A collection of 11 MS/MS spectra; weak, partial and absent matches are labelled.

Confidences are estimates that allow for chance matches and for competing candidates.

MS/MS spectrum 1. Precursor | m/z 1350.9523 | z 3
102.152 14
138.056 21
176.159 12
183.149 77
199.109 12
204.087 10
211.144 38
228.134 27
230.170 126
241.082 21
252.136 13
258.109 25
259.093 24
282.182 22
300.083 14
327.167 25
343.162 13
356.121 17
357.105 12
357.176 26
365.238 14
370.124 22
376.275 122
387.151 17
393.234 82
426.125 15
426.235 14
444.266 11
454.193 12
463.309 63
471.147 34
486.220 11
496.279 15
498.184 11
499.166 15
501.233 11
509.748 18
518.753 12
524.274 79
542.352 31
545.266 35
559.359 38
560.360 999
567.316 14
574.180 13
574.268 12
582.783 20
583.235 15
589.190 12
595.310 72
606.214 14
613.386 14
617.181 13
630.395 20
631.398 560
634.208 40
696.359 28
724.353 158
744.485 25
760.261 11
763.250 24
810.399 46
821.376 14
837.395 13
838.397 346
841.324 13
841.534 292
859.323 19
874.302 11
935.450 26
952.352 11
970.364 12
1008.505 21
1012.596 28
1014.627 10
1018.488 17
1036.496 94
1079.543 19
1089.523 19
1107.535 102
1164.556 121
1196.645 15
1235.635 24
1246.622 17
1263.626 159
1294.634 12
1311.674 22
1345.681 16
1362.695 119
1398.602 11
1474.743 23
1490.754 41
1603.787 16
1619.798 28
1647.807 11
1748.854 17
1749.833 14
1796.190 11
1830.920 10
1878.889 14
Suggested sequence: (tmt)-YMAENPTAGVVQEEEEDNLEYDS(ph)DGNPIAPSK(tmt) with an M+1 precursor 0.95
Bonds covered: 21 of 31
Matched peaks: 376.275 y1; 463.309 y2; 560.360 y3; 631.398 y4; 744.485 y5; 841.534 y6; 1012.596 y8; 1294.634 y10; 393.234 b1; 524.274 b2; 595.310 b3; 724.353 b4; 838.397 b5; 935.450 b6; 1036.496 b7; 1107.535 b8; 1164.556 b9; 1263.626 b10; 1362.695 b11; 1490.754 b12; 1619.798 b13; 542.352 y3-H2O; 613.386 y4-H2O; 1196.645 y10-H3PO4; 1311.674 y11-H3PO4; 1474.743 y12-H3PO4; 1603.787 y13-H3PO4; 1830.920 y15-H3PO4; 821.376 b5-NH3; 1018.488 b7-H2O; 1089.523 b8-H2O; 365.238 a1; 496.279 a2; 567.316 a3; 696.359 a4; 810.399 a5; 1008.505 a7; 1079.543 a8; 1235.635 a10; 183.149 int. PI-CO; 199.109 int. PT; 211.144 int. PI; 228.134 int. VQ; 241.082 int. EE-H2O; 258.109 int. QE; 259.093 int. EE; 282.182 int. PIA; 327.167 int. PTAG; 343.162 int. DNL; 357.176 int. VQE; 387.151 int. QEE; 426.235 int. PTAGV; 486.220 int. VQEE; 230.170 cleaved tag

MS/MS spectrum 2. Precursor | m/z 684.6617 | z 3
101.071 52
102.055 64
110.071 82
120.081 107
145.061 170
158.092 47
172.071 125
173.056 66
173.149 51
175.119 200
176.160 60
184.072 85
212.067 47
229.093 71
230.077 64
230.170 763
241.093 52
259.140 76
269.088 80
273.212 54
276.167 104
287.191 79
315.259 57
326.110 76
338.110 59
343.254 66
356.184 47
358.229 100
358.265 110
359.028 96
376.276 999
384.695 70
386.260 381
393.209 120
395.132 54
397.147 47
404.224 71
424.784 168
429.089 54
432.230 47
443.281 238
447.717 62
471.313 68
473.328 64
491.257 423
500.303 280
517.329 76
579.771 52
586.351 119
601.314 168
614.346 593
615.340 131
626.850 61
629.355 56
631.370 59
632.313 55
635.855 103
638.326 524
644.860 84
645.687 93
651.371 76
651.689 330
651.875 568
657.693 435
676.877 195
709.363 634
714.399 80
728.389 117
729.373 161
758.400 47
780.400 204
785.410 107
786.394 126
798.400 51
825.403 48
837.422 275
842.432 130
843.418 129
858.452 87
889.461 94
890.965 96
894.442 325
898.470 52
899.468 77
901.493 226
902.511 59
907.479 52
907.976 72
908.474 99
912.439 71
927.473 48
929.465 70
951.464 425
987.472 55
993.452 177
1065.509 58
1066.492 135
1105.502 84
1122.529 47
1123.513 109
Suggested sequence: (tmt)-GVGGNNGGSGN(deam)GGGAAFSQTR 0.50; or (tmt)-GVGGNN(deam)GGSGNGGGAAFSQTR 0.40
Matched peaks for the leading candidate: 175.119 y1; 276.167 y2; 404.224 y3; 491.257 y4; 638.326 y5; 709.363 y6; 780.400 y7; 837.422 y8; 894.442 y9; 951.464 y10; 1066.492 y11; 1123.513 y12; 287.191 b1; 386.260 b2; 443.281 b3; 500.303 b4; 614.346 b5; 728.389 b6; 785.410 b7; 842.432 b8; 929.465 b9; 158.092 y1-NH3; 259.140 y2-NH3; 1105.502 y12-H2O; 825.403 b8-NH3; 912.439 b9-NH3; 358.265 a2; 586.351 a5; 145.061 int. GS; 172.071 int. GN; 173.056 int. GN(deam); 229.093 int. NN; 230.077 int. GN(deam)G; 101.071 imm. Q; 120.081 imm. F; 230.170 cleaved tag

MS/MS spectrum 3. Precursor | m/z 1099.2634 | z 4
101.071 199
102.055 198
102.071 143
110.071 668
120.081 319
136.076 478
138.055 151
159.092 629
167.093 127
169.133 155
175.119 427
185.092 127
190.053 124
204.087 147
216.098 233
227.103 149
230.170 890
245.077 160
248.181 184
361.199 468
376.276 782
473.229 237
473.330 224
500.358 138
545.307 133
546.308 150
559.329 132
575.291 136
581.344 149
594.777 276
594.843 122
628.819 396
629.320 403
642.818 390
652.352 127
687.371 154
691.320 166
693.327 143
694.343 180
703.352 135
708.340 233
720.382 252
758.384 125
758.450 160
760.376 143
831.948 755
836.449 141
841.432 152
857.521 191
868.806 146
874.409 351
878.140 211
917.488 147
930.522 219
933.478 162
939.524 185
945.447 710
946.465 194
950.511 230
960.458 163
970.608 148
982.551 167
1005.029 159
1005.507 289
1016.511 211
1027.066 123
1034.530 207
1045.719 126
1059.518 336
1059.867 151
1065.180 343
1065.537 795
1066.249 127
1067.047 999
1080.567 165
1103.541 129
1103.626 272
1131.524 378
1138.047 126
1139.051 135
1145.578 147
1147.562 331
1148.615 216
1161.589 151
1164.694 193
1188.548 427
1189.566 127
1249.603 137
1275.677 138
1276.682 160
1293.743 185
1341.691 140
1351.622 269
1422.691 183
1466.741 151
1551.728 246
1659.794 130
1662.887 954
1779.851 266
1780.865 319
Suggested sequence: (tmt)-TEDQGNAWGYAEC(cam)TTEDQVSQMPGSQEGHLVEEVILR with an M+1 precursor 0.80; or (tmt)-TEDQGNAWGYAEC(cam)TTEDQVSQ(deam)MPGSQEGHLVEEVILR 0.05; or anything else 0.15
The extra dalton could be deamidation or an isotope peak.
Matched peaks for the leading candidate: 175.119 y1; 500.358 y4; 758.450 y6; 857.521 y7; 970.608 y8; 1164.694 y10; 1293.743 y11; 1662.887 y15; 831.948 y15^2+; 1005.029 y18^2+; 575.291 b3; 703.352 b4; 760.376 b5; 874.409 b6; 945.447 b7; 1131.524 b8; 1188.548 b9; 1351.622 b10; 1551.728 b12; 1276.682 y11-NH3; 1103.541 a8; 101.071 imm. Q; 102.055 imm. E; 110.071 imm. H; 136.076 imm. Y; 159.092 imm. W; 230.170 cleaved tag

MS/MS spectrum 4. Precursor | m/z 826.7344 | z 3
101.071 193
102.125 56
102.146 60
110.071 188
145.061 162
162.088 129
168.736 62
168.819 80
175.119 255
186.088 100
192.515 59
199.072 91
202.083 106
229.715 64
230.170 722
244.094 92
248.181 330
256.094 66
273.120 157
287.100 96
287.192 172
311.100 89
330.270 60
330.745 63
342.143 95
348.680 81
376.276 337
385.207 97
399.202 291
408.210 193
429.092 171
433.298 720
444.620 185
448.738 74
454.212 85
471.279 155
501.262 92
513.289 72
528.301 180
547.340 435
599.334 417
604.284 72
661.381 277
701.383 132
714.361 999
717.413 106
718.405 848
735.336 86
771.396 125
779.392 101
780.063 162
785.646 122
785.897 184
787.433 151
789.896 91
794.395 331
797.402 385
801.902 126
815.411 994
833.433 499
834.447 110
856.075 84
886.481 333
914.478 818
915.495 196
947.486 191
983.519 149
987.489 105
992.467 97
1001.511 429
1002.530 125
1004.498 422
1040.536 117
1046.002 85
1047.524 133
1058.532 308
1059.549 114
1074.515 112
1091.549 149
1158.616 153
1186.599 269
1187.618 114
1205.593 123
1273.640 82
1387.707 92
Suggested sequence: (tmt)-GPSGADTVSGQSNSGNN(deam)GNNGK(tmt) 0.98
Bonds covered: 17 of 21
Matched peaks: 376.276 y1; 433.298 y2; 547.340 y3; 661.381 y4; 718.405 y5; 833.433 y6; 1004.498 y8; 287.192 b1; 471.279 b3; 528.301 b4; 599.334 b5; 714.361 b6; 815.411 b7; 914.478 b8; 1001.511 b9; 1058.532 b10; 1186.599 b11; 701.383 y5-NH3; 797.402 b7-H2O; 886.481 a8; 145.061 int. SG; 186.088 int. GQ; 202.083 int. SN; 244.094 int. GAD; 273.120 int. SGQ; 287.100 int. GNN(deam); 101.071 imm. Q; 230.170 cleaved tag

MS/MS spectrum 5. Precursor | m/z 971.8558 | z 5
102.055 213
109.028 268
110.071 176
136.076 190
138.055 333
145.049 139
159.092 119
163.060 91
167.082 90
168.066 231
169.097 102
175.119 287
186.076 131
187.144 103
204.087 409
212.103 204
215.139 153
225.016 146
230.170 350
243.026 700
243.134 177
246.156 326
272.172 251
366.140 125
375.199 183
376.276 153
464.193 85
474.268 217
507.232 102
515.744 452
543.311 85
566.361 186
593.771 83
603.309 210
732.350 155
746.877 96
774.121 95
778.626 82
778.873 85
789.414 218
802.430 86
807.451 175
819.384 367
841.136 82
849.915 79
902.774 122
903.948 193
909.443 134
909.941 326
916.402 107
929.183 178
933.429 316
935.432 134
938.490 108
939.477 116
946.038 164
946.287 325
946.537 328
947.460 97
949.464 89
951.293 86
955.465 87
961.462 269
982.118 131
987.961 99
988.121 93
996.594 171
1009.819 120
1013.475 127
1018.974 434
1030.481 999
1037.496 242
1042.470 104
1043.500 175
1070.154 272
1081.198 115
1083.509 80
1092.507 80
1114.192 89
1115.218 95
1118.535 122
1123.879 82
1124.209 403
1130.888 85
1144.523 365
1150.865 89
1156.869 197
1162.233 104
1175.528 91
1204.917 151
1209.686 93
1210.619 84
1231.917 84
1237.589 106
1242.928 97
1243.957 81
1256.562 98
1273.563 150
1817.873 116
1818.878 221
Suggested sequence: (tmt)-NQATSASSEK(tmt)DNDDDQSDK(tmt)GTY(ph)TIELENPNSEEVEAR with an M+1 precursor 0.35; or (tmt)-NQATSASSEK(tmt)DNDDDQS(ph)DK(tmt)GTYTIELENPNSEEVEAR with an M+1 precursor 0.30; or (tmt)-NQATSASSEK(tmt)DNDDDQSDK(tmt)GTYT(ph)IELENPNSEEVEAR with an M+1 precursor 0.20; or (tmt)-NQATSASSEK(tmt)DNDDDQSDK(tmt)GT(ph)YTIELENPNSEEVEAR with an M+1 precursor 0.15
Same sequence; the site is what is uncertain.
Matched peaks for the leading candidate: 175.119 y1; 246.156 y2; 375.199 y3; 474.268 y4; 603.309 y5; 732.350 y6; 819.384 y7; 933.429 y8; 1030.481 y9; 515.744 y9^2+; 1144.523 y10; 1273.563 y11; 543.311 b3; 802.430 b6; 789.414 b11^2+; 903.948 b13^2+; 961.462 b14^2+; 1018.974 b15^2+; 1042.470 b22^3+; 1156.869 b25^3+; 916.402 y8-NH3; 507.232 y9-NH3^2+; 1175.528 b18-NH3^2+; 102.055 imm. E; 136.076 imm. Y; 230.170 cleaved tag

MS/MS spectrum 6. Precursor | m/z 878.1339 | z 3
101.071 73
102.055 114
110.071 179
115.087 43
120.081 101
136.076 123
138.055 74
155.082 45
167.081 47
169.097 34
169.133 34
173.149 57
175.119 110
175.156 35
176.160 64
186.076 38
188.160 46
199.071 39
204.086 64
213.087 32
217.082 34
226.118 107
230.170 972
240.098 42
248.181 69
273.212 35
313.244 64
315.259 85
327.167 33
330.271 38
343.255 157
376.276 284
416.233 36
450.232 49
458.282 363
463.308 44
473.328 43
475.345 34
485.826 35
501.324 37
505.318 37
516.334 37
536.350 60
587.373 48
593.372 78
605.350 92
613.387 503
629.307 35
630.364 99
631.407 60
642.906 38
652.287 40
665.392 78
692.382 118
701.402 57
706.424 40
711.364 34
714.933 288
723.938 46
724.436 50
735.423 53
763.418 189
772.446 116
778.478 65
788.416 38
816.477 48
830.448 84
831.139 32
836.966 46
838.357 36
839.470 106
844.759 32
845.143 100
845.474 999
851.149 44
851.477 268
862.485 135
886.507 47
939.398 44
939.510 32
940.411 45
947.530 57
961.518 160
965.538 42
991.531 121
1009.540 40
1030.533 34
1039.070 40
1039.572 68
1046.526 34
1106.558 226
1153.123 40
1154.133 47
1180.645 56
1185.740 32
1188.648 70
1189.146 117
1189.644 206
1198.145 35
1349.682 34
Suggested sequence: (tmt)-LDFSAVEN(deam)GS(ph)VNTK(tmt)PASK(tmt) 0.85; or anything else 0.15
Bonds covered: 10 of 17
Matched peaks: 376.276 y1; 463.308 y2; 343.255 b1; 458.282 b2; 605.350 b3; 692.382 b4; 763.418 b5; 862.485 b6; 991.531 b7; 1106.558 b8; 516.334 y3-H2O; 613.387 y4-H2O; 485.826 y5-H2O^2+; 536.350 y6-H2O^2+; 1185.740 y7-H2O; 593.372 y7-H2O^2+; 642.906 y8-H2O^2+; 714.933 y10-H3PO4^2+; 772.446 y11-H3PO4^2+; 836.966 y12-H3PO4^2+; 886.507 y13-H3PO4^2+; 965.538 y15-H3PO4^2+; 1039.070 y16-H3PO4^2+; 315.259 a1; 735.423 a5; 845.474 parent-H3PO4^3+; 169.097 int. PA; 102.055 imm. E; 120.081 imm. F; 230.170 cleaved tag; 1039.572 y16-H3PO4^2+ isotope

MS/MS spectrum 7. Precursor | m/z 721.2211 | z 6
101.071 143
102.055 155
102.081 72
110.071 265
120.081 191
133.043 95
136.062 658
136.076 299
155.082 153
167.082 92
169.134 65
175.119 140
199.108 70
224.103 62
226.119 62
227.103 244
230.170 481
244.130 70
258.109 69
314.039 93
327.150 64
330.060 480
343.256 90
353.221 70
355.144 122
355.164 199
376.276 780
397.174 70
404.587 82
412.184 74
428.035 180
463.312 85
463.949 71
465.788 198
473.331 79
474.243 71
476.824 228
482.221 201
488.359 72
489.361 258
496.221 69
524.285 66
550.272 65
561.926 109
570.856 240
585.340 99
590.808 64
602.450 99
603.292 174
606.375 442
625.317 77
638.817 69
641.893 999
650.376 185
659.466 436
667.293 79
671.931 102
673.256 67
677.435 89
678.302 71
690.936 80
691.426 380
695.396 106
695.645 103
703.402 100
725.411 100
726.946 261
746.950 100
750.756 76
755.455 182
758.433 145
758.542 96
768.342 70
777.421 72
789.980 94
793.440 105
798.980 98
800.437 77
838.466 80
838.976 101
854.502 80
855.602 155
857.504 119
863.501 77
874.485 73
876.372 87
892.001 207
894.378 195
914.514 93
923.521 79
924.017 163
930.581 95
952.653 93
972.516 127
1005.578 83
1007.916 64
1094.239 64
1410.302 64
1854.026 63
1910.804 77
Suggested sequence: (tmt)-EDK(tmt)VPLAAVAGSEGPEQLQPPC(cam)PSQTGS(ph)PPVGLIK(tmt) with an M+1 precursor 0.70; or (tmt)-EDK(tmt)VPLAAVAGSEGPEQLQPPC(cam)PSQT(ph)GSPPVGLIK(tmt) with an M+1 precursor 0.15; or (tmt)-EDK(tmt)VPLAAVAGSEGPEQLQPPC(cam)PS(ph)QTGSPPVGLIK(tmt) with an M+1 precursor 0.15
Same sequence; the site is what is uncertain.
Matched peaks for the leading candidate: 376.276 y1; 489.361 y2; 602.450 y3; 659.466 y4; 758.542 y5; 952.653 y7; 476.824 y7^2+; 474.243 b2; 930.581 b4; 465.788 b4^2+; 570.856 b6^2+; 606.375 b7^2+; 641.893 b8^2+; 691.426 b9^2+; 726.946 b10^2+; 755.455 b11^2+; 798.980 b12^2+; 863.501 b13^2+; 892.001 b14^2+; 923.521 y16-H3PO4^2+; 746.950 b11-NH3^2+; 353.221 int. PLAA; 355.144 int. PPC(cam); 355.164 int. PEQ; 412.184 int. GPEQ; 101.071 imm. Q; 102.055 imm. E; 133.043 imm. C(cam); 230.170 cleaved tag; 924.017 y16-H3PO4^2+ isotope

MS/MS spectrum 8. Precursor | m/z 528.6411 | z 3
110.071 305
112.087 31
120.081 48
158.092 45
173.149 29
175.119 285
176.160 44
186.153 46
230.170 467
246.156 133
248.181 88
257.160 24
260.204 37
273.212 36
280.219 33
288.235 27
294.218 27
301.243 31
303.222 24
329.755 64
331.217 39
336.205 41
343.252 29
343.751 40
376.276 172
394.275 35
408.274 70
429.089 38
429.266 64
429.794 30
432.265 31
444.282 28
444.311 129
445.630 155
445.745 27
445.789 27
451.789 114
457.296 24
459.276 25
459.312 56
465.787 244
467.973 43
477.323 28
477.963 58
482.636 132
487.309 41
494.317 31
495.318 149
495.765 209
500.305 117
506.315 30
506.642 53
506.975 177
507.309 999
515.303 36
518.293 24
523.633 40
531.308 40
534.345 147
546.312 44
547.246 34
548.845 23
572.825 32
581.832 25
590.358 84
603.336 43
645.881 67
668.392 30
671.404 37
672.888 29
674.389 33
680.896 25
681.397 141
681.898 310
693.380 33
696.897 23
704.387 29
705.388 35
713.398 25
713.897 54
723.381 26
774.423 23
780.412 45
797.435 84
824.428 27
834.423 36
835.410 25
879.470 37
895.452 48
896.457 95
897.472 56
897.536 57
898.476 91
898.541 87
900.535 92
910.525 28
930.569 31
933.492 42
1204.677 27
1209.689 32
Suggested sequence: (tmt)-VGNPAELHGTK(tmt) with an M+3 precursor 0.70; or (tmt)-K(tmt)VEDM(ox)MK(tmt) 0.15; or anything else 0.15
Different peptides fit this precursor.
Matched peaks for the leading candidate: 376.276 y1; 477.323 y2; 534.345 y3; 671.404 y4; 336.205 y4^2+; 500.305 b3; 668.392 b5; 797.435 b6; 910.525 b7; 459.312 y2-H2O; 780.412 b6-NH3; 301.243 a1; 110.071 imm. H; 230.170 cleaved tag

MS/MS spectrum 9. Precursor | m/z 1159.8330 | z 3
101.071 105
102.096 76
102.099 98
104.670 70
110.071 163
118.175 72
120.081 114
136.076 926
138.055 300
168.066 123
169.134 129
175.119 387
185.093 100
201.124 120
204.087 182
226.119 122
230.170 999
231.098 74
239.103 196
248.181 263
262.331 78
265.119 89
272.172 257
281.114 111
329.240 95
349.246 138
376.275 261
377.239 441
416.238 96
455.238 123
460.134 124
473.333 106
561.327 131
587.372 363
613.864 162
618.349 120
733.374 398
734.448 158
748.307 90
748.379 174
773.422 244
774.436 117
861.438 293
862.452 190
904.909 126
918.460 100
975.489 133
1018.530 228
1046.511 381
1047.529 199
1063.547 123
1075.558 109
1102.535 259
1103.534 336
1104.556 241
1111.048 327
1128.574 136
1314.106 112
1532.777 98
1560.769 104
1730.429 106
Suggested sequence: (tmt)-FPSGN(deam)QGGAGPSQGSGGGTGGNVYTEDNDDDLYG 0.90
Bonds covered: 10 of 33
Matched peaks: 239.103 y2; 377.239 b1; 561.327 b3; 618.349 b4; 733.374 b5; 861.438 b6; 918.460 b7; 975.489 b8; 1046.511 b9; 1103.534 b10; 349.246 a1; 226.119 int. AGP; 460.134 int. DNDD; 101.071 imm. Q; 120.081 imm. F; 136.076 imm. Y; 230.170 cleaved tag

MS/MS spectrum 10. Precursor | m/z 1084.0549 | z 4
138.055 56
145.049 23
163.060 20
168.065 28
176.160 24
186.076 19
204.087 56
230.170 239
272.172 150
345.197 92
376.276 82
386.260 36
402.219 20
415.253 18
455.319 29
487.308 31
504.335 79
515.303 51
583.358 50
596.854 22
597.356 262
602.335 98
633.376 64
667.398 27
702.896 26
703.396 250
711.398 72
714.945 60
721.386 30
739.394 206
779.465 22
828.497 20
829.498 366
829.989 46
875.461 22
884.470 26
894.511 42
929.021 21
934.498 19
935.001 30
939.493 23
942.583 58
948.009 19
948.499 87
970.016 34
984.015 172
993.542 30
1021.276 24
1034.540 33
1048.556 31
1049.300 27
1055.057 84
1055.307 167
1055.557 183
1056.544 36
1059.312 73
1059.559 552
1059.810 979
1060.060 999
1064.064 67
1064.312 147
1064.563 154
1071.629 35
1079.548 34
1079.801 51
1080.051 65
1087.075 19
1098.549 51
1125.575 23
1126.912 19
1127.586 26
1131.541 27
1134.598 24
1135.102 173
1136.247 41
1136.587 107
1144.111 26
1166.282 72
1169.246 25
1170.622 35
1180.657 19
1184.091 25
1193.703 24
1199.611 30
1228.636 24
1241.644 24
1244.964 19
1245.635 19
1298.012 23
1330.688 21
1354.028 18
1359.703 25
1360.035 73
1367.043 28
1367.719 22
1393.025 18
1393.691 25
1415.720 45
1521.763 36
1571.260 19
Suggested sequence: (tmt)-N(deam)GLSHPK(tmt)PDSSSTQAPGEES(ph)ETEK(tmt)EIPVEQK(tmt) 0.90
Bonds covered: 21 of 30
Matched peaks: 376.276 y1; 504.335 y2; 633.376 y3; 829.498 y5; 415.253 y5^2+; 942.583 y6; 1071.629 y7; 714.945 y8^2+; 779.465 y9^2+; 829.989 y10^2+; 894.511 y11^2+; 1184.091 y16^2+; 345.197 b1; 402.219 b2; 515.303 b3; 602.335 b4; 739.394 b5; 1193.703 b7; 597.356 b7^2+; 703.396 b9^2+; 884.470 b13^2+; 948.499 b14^2+; 984.015 b15^2+; 1125.575 b18^2+; 929.021 y12-H3PO4^2+; 993.542 y13-H3PO4^2+; 1098.549 y14-NH3^2+; 1135.102 y16-H3PO4^2+; 1170.622 y17-H3PO4^2+; 1415.720 y22-H3PO4^2+; 1521.763 y24-H3PO4^2+; 721.386 b5-H2O; 875.461 b13-H2O^2+; 939.493 b14-H2O^2+; 487.308 a3; 711.398 a5; 1059.559 parent-H3PO4^4+; 1079.548 parent-H2O^4+; 1079.801 parent-NH3^4+; 455.319 int. PK(tmt); 667.398 int. PK(tmt)PD; 230.170 cleaved tag; 1059.810 parent-H3PO4^4+ isotope; 1060.060 parent-H3PO4^4+ 2nd isotope; 1080.051 parent-NH3^4+ isotope

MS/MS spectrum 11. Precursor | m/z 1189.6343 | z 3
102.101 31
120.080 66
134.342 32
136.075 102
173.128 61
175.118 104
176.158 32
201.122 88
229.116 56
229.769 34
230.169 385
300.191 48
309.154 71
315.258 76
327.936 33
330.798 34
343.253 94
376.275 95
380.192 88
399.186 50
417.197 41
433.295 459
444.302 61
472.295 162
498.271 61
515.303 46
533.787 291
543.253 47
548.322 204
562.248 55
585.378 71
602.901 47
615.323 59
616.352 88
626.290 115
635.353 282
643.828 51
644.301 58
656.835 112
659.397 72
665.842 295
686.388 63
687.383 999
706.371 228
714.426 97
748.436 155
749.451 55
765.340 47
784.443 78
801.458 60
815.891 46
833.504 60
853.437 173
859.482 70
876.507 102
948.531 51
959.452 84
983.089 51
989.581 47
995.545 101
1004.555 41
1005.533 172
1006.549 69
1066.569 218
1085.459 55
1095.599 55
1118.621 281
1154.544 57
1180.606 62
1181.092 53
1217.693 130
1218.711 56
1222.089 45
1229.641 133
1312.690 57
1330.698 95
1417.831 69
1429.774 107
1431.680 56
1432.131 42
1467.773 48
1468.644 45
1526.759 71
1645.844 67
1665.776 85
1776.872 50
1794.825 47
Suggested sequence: (tmt)-VGETAPPNAYTVTDLVEYSIVIEQLSN(deam)GK(tmt) 0.99
Bonds covered: 20 of 28
Matched peaks: 376.275 y1; 433.295 y2; 548.322 y3; 635.353 y4; 748.436 y5; 876.507 y6; 1005.533 y7; 1118.621 y8; 1217.693 y9; 1417.831 y11; 515.303 b3; 616.352 b4; 687.383 b5; 784.443 b6; 995.545 b8; 1066.569 b9; 1229.641 b10; 1330.698 b11; 1429.774 b12; 1645.844 b14; 859.482 y6-NH3; 1467.773 y25-NH3^2+; 1312.690 b11-H2O; 659.397 a5; 173.128 int. TV-CO; 201.122 int. TV; 229.116 int. DL; 300.191 int. SIV; 309.154 int. PPN; 380.192 int. APPN; 399.186 int. ETAP; 417.197 int. TVTD; 543.253 int. PPNAY; 644.301 int. PPNAYT; 136.075 imm. Y; 230.169 cleaved tag

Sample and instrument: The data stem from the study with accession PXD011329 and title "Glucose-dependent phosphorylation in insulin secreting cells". The sample was taken from Rattus norvegicus. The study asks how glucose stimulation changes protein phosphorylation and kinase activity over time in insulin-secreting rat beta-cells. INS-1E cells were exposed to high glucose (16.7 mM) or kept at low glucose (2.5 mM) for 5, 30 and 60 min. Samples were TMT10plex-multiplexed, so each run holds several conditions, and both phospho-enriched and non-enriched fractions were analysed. Proteins were cut into peptides with trypsin. Spectra from LTQ Orbitrap Elite.